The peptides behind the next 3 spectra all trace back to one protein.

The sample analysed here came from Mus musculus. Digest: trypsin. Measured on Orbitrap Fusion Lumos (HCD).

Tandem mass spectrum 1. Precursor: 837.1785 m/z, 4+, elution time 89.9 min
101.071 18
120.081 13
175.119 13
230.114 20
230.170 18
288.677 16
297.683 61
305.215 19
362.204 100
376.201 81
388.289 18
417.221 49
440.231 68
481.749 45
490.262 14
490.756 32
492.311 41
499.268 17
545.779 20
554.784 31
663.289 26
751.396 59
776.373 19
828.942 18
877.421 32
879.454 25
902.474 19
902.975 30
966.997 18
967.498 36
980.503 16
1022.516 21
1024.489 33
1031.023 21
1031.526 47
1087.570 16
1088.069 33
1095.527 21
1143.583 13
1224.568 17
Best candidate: [+304.2071]-SM[+15.9949]FEQTQIQEFK[+304.2071]EAFTIMDQNR
Match probability: 0.99
Interpreted peaks:
101.071  immonium Q
120.081  immonium F
175.119  y1
305.215  tag ion
417.221  y3
663.289  y5
751.396  b4-64
776.373  y6
828.942  y11^2
877.421  y7
879.454  b5-64
902.474  y12^2
902.975  y12^2 13C
966.997  y13^2
967.498  y13^2 13C
980.503  b6-64
1022.516  y14-17^2
1024.489  y8
1031.023  y14^2
1031.526  y14^2 13C
1087.570  y15^2
1088.069  y15^2 13C
1095.527  y9
1224.568  y10

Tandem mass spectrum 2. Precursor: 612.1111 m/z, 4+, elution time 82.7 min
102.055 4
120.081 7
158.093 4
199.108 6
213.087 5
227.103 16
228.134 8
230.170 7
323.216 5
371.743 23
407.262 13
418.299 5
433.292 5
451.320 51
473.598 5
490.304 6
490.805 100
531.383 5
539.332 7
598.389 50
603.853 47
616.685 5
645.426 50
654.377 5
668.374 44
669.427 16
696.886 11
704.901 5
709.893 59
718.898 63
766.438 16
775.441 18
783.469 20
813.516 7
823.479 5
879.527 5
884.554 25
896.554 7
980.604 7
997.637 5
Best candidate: [+304.2071]-K[+304.2071]GADPEETILNAFK[+304.2071]
Match probability: 0.99
Interpreted peaks:
102.055  immonium E
120.081  immonium F
199.108  internal PE-28
213.087  internal DP
227.103  internal PE
228.134  internal LN
433.292  b3^2
451.320  y1
490.805  b4^2
539.332  b5^2
598.389  y2
603.853  b6^2
668.374  b7^2
669.427  y3
709.893  b8-18^2
718.898  b8^2
766.438  y4-17
775.441  b9^2
783.469  y4
879.527  y5-17
896.554  y5
980.604  b4

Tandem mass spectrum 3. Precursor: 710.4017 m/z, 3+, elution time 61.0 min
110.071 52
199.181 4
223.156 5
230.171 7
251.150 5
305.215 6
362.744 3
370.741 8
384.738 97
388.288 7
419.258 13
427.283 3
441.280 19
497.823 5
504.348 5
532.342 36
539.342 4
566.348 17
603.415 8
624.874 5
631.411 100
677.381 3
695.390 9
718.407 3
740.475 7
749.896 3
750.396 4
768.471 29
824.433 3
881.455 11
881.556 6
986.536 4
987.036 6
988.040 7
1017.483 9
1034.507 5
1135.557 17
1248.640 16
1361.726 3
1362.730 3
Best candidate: [+304.2071]-NLVHIITH[+15.9949]GEEK[+304.2071]D
Match probability: 0.90
Interpreted peaks:
110.071  immonium H
223.156  internal HI-28
251.150  internal HI
305.215  tag ion
384.738  b4^2
419.258  b1
441.280  b5^2
497.823  b6^2
504.348  a2
532.342  b2
539.342  b7-18^2
566.348  y2
603.415  a3
624.874  b8^2
631.411  b3
677.381  y3-18
695.390  y3
740.475  a4
749.896  y10^2
750.396  y10^2 13C
768.471  b4
824.433  y4
881.455  y5
881.556  b5
1017.483  y6-17
1034.507  y6
1135.557  y7
1248.640  y8
1361.726  y9
1362.730  y9 13C

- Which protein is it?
  Myosin regulatory light chain 2, ventricular/cardiac muscle isoform (Myl2, P51667).

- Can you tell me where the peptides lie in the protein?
  SMFEQTQIQEFKEAFTIMDQNR (19-40), KGADPEETILNAFK (91-104), NLVHIITHGEEKD (154-166).

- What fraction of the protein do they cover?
  The peptides cover 49 of the 166 residues, i.e. 30%.